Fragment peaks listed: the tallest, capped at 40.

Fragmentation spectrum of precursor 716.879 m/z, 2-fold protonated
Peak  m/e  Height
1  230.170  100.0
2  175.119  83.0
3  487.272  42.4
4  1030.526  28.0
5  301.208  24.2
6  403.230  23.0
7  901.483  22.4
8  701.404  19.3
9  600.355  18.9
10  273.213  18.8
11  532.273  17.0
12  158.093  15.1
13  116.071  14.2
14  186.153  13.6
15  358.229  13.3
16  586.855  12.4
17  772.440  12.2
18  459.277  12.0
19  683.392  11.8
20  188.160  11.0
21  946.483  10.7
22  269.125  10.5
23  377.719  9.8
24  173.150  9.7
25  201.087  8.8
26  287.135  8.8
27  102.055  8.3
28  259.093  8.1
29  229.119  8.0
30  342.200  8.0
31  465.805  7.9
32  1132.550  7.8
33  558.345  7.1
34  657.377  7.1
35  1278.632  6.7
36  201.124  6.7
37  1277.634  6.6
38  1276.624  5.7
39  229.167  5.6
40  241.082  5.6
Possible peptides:
- (+229.16)-AGELTAEEVER, probability 99%
Mods: a TMT 6/10/11-plex tag on the N-terminus
Chemical formula: C57[13C]4H102N15[15N]O23
Intensity explained: 80%
Bonds covered: 9 of 10
From protein: 40S ribosomal protein S18 (EMIHUDRAFT_438587, R1CYX9)
Position in protein: 58-68
Neutral mass: 1431.743 Da
Interpreted peaks:
230.170: cleaved tag
175.119: y1
487.272: b3
1030.526: b8
301.208: b1
403.230: y3
901.483: b7
701.404: b5
600.355: b4
273.213: a1
532.273: y4
158.093: y1-17
358.229: b2
772.440: b6
459.277: a3
683.392: b5-18
946.483: y8
201.087: int(AE)
287.135: y2-17
102.055: Imm-E
259.093: int(EE)
229.119: int(EV)
1132.550: y10
201.124: int(EV-28)
241.082: int(EE-18)

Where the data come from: Sample: Emiliania huxleyi. The peptides result from digestion with trypsin. Fragmentation by HCD; spectra measured on Q Exactive HF.